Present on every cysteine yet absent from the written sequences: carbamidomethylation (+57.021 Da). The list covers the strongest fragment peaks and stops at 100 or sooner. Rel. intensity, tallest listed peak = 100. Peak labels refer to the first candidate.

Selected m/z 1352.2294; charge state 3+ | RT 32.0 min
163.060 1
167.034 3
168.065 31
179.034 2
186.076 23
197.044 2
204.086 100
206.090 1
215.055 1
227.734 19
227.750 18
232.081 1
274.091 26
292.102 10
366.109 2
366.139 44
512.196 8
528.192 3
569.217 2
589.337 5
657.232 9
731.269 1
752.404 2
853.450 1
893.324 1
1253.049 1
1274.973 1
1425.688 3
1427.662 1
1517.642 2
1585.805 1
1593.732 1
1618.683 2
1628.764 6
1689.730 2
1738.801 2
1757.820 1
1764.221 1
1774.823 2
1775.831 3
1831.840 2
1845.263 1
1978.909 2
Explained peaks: [(168.065, "HexNAc-2H2O"), (186.076, "HexNAc-H2O"), (204.086, "HexNAc"), (366.139, "HexHexNAc"), (512.196, "HexHexNAcFuc"), (528.192, "Hex2HexNAc"), (589.337, "y5"), (752.404, "y6"), (853.450, "y7"), (1425.688, "Y0"), (1628.764, "Y1"), (1774.823, "Y1+Fuc"), (1775.831, "Y1+Fuc+i"), (1831.840, "Y2")]
Best hit: NESLETYPLTMK with an N-glycan of about 2629 Da, composition not settled (prob. 0.90)
Precursor neutral mass: 4053.666 Da

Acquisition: The digestion used trypsin. Fragmented using HCD.